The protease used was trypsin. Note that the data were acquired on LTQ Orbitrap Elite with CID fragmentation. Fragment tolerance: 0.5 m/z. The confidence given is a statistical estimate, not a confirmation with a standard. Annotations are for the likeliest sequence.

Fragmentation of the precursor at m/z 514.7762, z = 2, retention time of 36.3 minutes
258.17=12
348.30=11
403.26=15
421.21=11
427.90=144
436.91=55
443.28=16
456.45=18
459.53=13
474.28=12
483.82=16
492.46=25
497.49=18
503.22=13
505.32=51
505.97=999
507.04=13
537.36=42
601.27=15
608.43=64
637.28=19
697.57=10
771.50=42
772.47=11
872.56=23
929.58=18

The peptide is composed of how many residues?
9 amino acid residues.

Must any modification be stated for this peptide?
No modifications to list.

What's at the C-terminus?
K = lysine.

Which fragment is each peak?
537.36 y4; 608.43 y5 +A; 771.50 y6 +Y; 872.56 y7 +T; 436.91 y7 2+; 492.46 b5; 427.90 y7-H2O 2+; 505.97 precursor-H2O 2+; 772.47 y6 13C

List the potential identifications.
VGTYAYNLK (prob. 0.99)